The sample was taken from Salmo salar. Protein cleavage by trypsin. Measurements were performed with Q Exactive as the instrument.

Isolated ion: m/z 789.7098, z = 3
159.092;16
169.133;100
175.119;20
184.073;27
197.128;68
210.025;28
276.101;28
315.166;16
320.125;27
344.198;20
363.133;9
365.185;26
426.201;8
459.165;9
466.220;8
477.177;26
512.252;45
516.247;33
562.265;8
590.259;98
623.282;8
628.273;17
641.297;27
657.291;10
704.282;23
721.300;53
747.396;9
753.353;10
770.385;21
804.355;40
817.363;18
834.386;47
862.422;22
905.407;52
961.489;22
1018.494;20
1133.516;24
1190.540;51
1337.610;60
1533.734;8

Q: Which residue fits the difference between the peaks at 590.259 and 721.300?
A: The residue mass of methionine (M) is 131.040, which matches the gap of 131.041.

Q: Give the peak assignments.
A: 365.185 y3, 512.252 y4, 641.297 y5, 804.355 y6, 905.407 y7, 1018.494 y8, 1133.516 y9, 1190.540 y10, 1337.610 y11, 1533.734 y13, 276.101 b2, 363.133 b3, 477.177 b4, 590.259 b5, 721.300 b6, 834.386 b7, 623.282 y5-H2O, 459.165 b4-H2O, 704.282 b6-NH3, 770.385 b7-CH4SO, 817.363 b7-NH3, 562.265 a5, 169.133 internal-PV-CO, 197.128 internal-PV, 315.166 internal-SNI, 320.125 internal-FGD, 344.198 internal-PVF, 516.247 internal-PVFGD

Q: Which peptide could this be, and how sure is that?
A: M(ox)QSNIMIPVFGDLTYEFSMK (0.99)

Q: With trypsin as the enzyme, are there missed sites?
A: Missed sites: 0.

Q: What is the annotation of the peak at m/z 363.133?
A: m/z 363.133 is due to b3, that is, the first 3 residues (MQS), charge 1+.

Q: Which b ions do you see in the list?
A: b2, b3, b4, b5, b6 and b7.